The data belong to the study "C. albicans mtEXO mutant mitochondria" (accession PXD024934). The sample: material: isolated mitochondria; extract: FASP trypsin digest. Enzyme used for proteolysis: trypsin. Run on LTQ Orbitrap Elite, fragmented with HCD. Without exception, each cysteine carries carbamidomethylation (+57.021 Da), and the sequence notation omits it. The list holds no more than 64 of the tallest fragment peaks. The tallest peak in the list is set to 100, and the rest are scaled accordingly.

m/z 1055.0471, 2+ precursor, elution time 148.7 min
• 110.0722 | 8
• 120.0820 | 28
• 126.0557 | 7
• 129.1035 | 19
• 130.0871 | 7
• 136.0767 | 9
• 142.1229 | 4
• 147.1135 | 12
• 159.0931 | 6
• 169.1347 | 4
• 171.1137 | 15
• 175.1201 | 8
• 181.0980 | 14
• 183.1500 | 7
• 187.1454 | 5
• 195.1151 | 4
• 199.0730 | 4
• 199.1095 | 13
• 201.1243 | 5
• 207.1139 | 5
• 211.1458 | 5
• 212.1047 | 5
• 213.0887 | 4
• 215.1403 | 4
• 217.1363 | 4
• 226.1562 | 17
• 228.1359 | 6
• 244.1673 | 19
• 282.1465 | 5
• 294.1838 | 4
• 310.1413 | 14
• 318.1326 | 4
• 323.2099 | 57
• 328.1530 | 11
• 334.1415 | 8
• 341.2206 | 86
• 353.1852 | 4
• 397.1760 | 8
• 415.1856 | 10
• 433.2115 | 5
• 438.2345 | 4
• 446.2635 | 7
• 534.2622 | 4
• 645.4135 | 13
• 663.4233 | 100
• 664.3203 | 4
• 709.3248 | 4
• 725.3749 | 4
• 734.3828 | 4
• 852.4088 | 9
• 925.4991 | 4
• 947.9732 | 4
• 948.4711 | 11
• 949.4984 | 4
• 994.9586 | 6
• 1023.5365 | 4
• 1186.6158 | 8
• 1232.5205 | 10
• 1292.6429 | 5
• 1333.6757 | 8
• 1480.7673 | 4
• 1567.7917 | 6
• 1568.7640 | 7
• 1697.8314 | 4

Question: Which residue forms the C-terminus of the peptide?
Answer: Lysine, written K.

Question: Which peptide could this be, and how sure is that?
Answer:
1) LTPTESFFNFFDPPKPPK	99%

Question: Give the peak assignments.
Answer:
* 120.0820 = imm. F
* 129.1035 = y1-H2O
* 130.0871 = y1-NH3
* 147.1135 = y1
* 171.1137 = internal TP-CO
* 181.0980 = internal TP-H2O
* 187.1454 = a2
* 195.1151 = internal PP
* 199.1095 = internal TP
* 213.0887 = internal DP
* 215.1403 = b2
* 226.1562 = y2-H2O
* 244.1673 = y2
* 294.1838 = b3-H2O
* 310.1413 = internal DPP
* 318.1326 = internal TES
* 323.2099 = y3-H2O
* 328.1530 = internal PTE
* 341.2206 = y3
* 415.1856 = internal PTES
* 438.2345 = internal DPPK
* 663.4233 = y6
* 709.3248 = internal PTESFF
* 925.4991 = y8
* 947.9732 = y16^2
* 1186.6158 = y10
* 1333.6757 = y11
* 1480.7673 = y12
* 1567.7917 = y13